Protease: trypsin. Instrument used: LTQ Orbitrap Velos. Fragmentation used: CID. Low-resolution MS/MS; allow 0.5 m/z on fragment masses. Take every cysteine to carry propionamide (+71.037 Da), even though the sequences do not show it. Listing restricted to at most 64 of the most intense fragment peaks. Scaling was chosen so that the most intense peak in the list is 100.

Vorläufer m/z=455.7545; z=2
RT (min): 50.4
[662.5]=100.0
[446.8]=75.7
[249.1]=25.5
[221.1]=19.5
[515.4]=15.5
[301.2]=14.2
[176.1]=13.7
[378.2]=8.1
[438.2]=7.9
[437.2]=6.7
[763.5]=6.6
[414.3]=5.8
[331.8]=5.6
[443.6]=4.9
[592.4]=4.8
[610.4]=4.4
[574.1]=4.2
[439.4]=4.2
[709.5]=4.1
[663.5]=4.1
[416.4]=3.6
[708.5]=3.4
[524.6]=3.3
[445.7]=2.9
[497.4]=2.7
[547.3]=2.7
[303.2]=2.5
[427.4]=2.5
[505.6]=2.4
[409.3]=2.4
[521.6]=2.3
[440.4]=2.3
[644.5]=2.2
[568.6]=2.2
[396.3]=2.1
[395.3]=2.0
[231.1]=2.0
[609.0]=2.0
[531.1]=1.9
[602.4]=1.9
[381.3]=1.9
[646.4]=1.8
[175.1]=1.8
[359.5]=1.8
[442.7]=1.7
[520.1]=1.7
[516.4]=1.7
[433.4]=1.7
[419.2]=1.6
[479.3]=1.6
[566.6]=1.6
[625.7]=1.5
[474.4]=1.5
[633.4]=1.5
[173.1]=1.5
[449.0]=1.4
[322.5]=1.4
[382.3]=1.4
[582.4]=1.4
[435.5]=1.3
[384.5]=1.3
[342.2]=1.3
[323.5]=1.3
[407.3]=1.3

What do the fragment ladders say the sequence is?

Precursor: m/z 455.7545; charge: 2+; neutral mass: 909.494 Da.

The y series goes from the C-terminus, and its starting value is water plus a proton (19.018):
y? 301.2: +282.2 = a stretch of undetermined residues
y? 414.3: +113.1 = L/I
y? 515.4: +101.1 = T
y? 662.5: +147.1 = F
y? 763.5: +101.0 = T
From the last y ion to the intact peptide (MH+): 147.0 = F

b series from the N-terminal end, starting value H+ (1.007):
b2 249.1: +248.1 = tentatively F + T, or M(+15.99) + T, order unknown
b3 396.3: +147.2 = F
b5 610.4: +214.1 = tentatively D + V, or L/I + T, order unknown
What is left from the last b ion to MH+ less water: 282.1 = a stretch of undetermined residues

Partial sequence: FTFTL<282.2>. Leu and Ile weigh the same, so both are written L.

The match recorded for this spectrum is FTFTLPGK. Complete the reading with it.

- PGK: calculated 282.169, observed 282.2
Its calculated mass is 909.496 Da, and the precursor gives 909.494.

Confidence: 99%
Matched peaks:
662.5 → y6
446.8 → parent-H2O^2
249.1 → b2
221.1 → a2
515.4 → y5
301.2 → y3
378.2 → b3-H2O
763.5 → y7
414.3 → y4
331.8 → y6^2
592.4 → b5-H2O
610.4 → b5
663.5 → y6+i
396.3 → b3
231.1 → b2-H2O
516.4 → y5+i